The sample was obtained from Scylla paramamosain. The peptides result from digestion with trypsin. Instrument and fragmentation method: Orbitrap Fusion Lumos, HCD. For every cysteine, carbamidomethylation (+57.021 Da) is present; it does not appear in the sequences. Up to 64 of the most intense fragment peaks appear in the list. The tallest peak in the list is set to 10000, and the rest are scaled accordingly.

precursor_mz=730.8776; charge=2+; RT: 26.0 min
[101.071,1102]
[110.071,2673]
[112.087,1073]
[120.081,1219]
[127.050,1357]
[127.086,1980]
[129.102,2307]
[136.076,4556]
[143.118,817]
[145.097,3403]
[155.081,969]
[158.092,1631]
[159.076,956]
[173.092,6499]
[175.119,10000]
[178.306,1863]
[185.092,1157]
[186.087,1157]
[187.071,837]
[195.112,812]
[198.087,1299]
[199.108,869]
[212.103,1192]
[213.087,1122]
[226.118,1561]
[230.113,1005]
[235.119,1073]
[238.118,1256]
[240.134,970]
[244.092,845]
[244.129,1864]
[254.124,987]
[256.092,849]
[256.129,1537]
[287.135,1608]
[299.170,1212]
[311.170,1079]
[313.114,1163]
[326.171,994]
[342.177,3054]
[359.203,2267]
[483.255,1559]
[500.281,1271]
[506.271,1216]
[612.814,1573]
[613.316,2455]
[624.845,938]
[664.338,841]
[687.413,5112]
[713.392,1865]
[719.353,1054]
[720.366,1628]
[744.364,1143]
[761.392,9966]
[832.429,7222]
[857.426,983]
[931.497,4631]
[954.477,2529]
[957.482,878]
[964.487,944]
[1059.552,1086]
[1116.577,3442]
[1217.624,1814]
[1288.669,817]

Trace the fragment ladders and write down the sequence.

Precursor: m/z 730.8776; charge: 2+; neutral mass: 1459.741 Da.

y ladder, starting at 19.018 for water plus a proton, read from the C-terminus:
y1 175.119: +156.101 = R
y3 359.203: +184.084 = tentatively P + S, order unknown
y4 506.271: +147.068 = F
y6 664.338: +158.067 = tentatively A + S, or G + T, order unknown
y7 761.392: +97.054 = P
y8 832.429: +71.037 = A
y9 931.497: +99.068 = V
y10 1059.552: +128.055 = Q
y11 1116.577: +57.025 = G
y12 1217.624: +101.047 = T
y13 1288.669: +71.045 = A
MH+ - last y ion: 172.08 = tentatively A + T, order unknown

b ladder, starting at 1.007 for a proton, read from the N-terminus:
b2 173.092: +172.085 = tentatively A + T, order unknown
b3 244.129: +71.037 = A

The steps fix [gap 172.085]ATGQVAP[gap 158.067]F[gap 184.084]R, where a mass stands for residues that they leave open.

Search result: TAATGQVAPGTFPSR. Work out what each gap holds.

The gap of 172.085 is TA, calculated 172.085.
The gap of 158.067 is GT, calculated 158.069.
The gap of 184.084 is PS, calculated 184.085.
Whole peptide: calculated 1459.742 Da, measured 1459.741.

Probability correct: 0.99
Fragment annotation: imm(Q) at 101.071, imm(R-NH3) at 112.087, imm(F) at 120.081, a2 at 145.097, b2-H2O at 155.081, y1-NH3 at 158.092, int. TG at 159.076, b2 at 173.092, y1 at 175.119, int. PS at 185.092, int. GQ at 186.087, int. ATG-H2O at 212.103, b3-H2O at 226.118, int. ATG at 230.113, int. PGT-H2O at 238.118, b3 at 244.129, int. PGT at 256.129, int. TGQ at 287.135, int. QVA at 299.170, y3-NH3 at 342.177, y3 at 359.203, y4 at 506.271, y6 at 664.338, y7-NH3 at 744.364, y7 at 761.392, y8 at 832.429, y9 at 931.497, y10 at 1059.552, y11 at 1116.577, y12 at 1217.624, y13 at 1288.669